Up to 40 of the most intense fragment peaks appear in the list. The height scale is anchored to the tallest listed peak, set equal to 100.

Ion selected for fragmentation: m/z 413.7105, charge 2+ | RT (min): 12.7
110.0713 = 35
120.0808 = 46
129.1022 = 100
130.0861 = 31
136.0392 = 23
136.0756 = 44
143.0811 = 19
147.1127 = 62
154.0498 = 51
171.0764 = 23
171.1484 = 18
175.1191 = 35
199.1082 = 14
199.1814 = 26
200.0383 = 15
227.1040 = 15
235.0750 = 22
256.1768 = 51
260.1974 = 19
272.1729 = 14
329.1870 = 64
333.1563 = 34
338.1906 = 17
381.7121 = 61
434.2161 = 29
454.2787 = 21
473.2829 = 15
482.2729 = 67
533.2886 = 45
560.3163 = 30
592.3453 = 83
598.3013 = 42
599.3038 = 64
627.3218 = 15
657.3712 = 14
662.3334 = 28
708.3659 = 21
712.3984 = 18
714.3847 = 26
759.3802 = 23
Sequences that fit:
1. SM[Oxidation]FNALK	0.90
Elemental formula: C36H59N9O11S | Error: +1.2 ppm | Matched intensity: 32% | Bonds covered: 3 of 6 | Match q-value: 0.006 | Observed mass: 825.406 Da
Peak annotations: 147.11 y1; 260.20 y2; 592.35 y5; 235.08 b2; 129.10 y1-18; 130.09 y1-17; 171.08 b2-64; 381.71 precursor-64^2; 120.08 imm. F

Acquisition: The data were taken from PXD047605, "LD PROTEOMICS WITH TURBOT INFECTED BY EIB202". This one is from Scophthalmus maximus. Sample conditions: material: liver lipid droplets; time: 48 hours post-injection; treatment: PBS injection (control). The digest was prepared with trypsin. The instrument in this experiment was Q Exactive HF; ions were fragmented by HCD.